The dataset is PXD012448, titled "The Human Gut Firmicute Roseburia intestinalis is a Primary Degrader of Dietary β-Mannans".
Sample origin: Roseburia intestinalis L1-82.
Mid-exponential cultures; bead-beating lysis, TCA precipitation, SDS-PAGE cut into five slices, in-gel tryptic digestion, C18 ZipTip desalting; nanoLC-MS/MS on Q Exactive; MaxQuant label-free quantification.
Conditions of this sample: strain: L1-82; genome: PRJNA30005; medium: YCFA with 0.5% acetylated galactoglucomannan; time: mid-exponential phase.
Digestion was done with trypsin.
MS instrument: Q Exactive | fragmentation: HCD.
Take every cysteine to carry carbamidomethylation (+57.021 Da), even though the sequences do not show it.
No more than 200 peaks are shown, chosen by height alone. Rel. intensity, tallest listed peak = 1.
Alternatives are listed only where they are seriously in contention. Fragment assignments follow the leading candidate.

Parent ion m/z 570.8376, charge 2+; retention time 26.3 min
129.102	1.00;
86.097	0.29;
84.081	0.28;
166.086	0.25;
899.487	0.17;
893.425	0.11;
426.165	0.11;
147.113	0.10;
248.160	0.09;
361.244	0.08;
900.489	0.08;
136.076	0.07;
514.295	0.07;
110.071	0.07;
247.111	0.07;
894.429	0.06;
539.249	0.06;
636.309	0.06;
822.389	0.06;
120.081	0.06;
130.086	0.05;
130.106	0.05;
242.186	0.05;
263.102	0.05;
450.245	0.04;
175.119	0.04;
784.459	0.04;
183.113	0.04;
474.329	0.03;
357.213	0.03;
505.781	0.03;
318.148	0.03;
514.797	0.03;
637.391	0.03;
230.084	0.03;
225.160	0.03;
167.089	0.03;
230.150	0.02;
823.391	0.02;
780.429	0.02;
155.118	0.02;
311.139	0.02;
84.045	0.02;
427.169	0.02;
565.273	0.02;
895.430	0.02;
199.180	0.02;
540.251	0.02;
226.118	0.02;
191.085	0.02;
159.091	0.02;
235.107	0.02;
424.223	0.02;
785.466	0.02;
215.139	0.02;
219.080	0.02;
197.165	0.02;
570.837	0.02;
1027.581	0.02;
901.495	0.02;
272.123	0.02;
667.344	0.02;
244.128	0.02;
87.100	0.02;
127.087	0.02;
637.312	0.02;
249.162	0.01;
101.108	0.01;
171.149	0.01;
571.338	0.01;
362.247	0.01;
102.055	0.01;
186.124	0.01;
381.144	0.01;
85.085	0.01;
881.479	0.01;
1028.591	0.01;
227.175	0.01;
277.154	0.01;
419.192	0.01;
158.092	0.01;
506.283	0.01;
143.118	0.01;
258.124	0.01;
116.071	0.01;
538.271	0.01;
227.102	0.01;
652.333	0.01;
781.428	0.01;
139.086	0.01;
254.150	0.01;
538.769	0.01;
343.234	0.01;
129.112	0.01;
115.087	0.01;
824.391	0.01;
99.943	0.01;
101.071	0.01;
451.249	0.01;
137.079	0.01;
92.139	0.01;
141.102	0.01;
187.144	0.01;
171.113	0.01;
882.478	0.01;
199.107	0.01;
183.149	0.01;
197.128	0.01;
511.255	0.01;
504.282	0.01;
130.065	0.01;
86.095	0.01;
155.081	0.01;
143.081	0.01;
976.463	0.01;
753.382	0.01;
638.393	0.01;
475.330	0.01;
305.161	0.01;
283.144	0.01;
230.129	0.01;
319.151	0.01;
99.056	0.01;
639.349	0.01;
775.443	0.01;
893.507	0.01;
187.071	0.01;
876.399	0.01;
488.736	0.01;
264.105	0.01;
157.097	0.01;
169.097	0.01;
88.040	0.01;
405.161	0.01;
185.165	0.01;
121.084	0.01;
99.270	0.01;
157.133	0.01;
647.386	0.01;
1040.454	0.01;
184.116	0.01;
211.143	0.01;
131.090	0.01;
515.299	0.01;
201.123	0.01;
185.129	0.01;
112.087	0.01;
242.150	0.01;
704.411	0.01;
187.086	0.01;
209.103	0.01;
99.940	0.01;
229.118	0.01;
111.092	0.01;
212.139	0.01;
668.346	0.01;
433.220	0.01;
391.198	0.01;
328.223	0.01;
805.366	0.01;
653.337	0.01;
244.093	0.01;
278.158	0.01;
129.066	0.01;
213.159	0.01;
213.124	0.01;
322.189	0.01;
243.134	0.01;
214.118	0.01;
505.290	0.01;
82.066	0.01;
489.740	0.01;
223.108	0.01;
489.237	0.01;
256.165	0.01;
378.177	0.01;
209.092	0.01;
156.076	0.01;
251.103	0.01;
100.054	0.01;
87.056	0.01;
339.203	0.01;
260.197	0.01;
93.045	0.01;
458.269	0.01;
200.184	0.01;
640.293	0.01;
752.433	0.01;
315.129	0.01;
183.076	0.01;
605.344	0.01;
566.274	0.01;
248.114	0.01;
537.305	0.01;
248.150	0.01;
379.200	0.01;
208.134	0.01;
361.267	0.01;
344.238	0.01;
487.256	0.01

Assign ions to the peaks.
147.113: y1 | 248.160: y2 | 361.244: y3 | 474.329: y4 | 637.391: y5 | 784.459: y6 | 899.487: y7 | 450.245: y7^2+ | 1027.581: y8 | 514.295: y8^2+ | 242.186: b2 | 357.213: b3 | 504.282: b4 | 667.344: b5 | 780.429: b6 | 893.507: b7 | 129.102: y1-18 | 130.086: y1-17 | 230.150: y2-18 | 343.234: y3-18 | 881.479: y7-18 | 505.781: y8-17^2+ | 225.160: b2-17 | 339.203: b3-18 | 487.256: b4-17 | 244.128: b4-17^2+ | 639.349: a5 | 752.433: a6 | 570.837: parent^2+ | 328.223: internal ILT | 391.198: internal KDF | 424.223: internal FYI | 426.165: internal DFY | 537.305: internal FYIL | 539.249: internal DFYI | 84.081: imm. K-17 | 86.097: imm. L/I | 88.040: imm. D | 101.108: imm. K | 120.081: imm. F | 136.076: imm. Y | 85.085: imm. K-17 iso1 | 87.100: imm. L/I iso1 | 121.084: imm. F iso1 | 131.090: y1-17 iso1 | 137.079: imm. Y iso1 | 249.162: y2 iso1 | 344.238: y3-18 iso1 | 362.247: y3 iso1 | 427.169: internal DFY iso1 | 475.330: y4 iso1 | 506.283: y8-17^2+ iso1 | 514.797: y8^2+ iso1 | 515.299: y8^2+ iso2 | 540.251: internal DFYI iso1 | 571.338: parent^2+ iso1 | 638.393: y5 iso1 | 668.346: b5 iso1 | 781.428: b6 iso1 | 785.466: y6 iso1 | 882.478: y7-18 iso1 | 900.489: y7 iso1 | 901.495: y7 iso2 | 1028.591: y8 iso1

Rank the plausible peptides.
LKDFYILTK - firm, 99%
Probably co-isolated: VM[Oxidation]AWADQFR (2+), giving 175.119: y1 | 247.111: b2 | 318.148: b3 | 322.189: y2 | 565.273: y4 | 636.309: y5 | 822.389: y6 | 893.425: y7 | 1040.454: y8